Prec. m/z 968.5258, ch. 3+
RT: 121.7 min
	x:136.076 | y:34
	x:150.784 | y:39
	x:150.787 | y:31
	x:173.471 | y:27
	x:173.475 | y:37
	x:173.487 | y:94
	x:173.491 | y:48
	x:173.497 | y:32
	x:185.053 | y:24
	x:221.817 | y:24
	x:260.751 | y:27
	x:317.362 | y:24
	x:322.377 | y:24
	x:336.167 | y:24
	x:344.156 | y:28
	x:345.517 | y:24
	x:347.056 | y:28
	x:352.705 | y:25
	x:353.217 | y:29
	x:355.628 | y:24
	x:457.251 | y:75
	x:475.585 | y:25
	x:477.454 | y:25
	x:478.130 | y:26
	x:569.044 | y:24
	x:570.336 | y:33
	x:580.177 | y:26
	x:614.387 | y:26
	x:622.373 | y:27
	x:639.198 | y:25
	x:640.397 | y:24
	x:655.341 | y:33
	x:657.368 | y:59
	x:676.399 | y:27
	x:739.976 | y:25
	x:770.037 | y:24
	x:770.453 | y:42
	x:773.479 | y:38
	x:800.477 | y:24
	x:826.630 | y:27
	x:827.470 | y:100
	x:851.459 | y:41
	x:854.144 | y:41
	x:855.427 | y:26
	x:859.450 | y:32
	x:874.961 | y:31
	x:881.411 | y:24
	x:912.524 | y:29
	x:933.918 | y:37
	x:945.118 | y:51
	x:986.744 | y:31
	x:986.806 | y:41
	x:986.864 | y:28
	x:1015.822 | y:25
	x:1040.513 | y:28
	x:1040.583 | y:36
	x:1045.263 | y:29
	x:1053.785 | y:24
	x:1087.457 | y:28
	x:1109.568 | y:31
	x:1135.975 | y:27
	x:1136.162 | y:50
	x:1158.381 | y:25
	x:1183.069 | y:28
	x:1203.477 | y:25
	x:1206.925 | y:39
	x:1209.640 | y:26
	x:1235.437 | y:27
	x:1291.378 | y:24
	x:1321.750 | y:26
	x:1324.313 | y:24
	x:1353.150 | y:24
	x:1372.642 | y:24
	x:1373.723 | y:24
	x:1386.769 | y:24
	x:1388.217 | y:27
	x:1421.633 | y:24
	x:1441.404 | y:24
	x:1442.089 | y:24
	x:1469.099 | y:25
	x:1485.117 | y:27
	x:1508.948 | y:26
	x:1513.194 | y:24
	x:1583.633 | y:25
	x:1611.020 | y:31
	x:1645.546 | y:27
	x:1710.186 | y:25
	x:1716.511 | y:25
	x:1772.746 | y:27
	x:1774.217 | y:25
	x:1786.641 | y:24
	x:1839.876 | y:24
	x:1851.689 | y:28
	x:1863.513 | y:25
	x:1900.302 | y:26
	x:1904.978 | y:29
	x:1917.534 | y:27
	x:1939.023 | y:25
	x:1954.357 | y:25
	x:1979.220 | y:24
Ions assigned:
y5	457.251
y6 +L	570.336
y7 +S	657.368
y8 +I	770.453
y9 +G	827.470
y12 +AAA	1040.583
y15 +PAL	1321.750
b4	344.156
b7 +PTL	655.341
b9 +PV	851.459
y21-17	1939.023
Y immonium	136.076
Call: NAASPTLPVPSAEAYLPALAAAGISLPGAGR, strong
Modifications: none
Calculated mass: 2902.5553 Da
Matched intensity: 17%
Species: Chlamydomonas reinhardtii

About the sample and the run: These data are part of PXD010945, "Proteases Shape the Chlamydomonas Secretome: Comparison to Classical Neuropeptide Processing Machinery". Sample source (organism): Chlamydomonas reinhardtii. Recorded for this sample: material: soluble secretome of mating gametes; extract: SDS-PAGE gel slice, tryptic digest. Protease used: trypsin. Tandem mass spectra were obtained on Orbitrap Fusion.